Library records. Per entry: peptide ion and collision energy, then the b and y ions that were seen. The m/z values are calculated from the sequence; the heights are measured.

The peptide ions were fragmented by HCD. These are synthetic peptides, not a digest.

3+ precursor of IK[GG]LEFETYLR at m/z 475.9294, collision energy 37
  175.119 [49] y1
  288.203 [41] y2
  356.229 [15] b2
  451.266 [56] y3
  469.313 [10] b3
  552.314 [100] y4
  598.356 [17] b4
  681.357 [31] y5
  745.424 [7] b5
  828.425 [10] y6

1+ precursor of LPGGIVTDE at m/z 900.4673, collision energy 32
  211.144 [7] b2
  263.087 [7] y2
  268.166 [2] b3
  325.187 [100] b4
  364.135 [10] y3
  438.271 [40] b5
  463.203 [5] y4
  537.340 [21] b6
  638.387 [4] b7
  753.414 [10] b8
  787.383 [28] y8

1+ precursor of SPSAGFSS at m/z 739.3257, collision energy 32
  185.092 [85] b2
  193.082 [32] y2
  272.124 [52] b3
  343.161 [46] b4
  400.183 [100] b5
  468.209 [14] y5
  547.251 [70] b6
  634.283 [30] b7
  652.294 [34] y7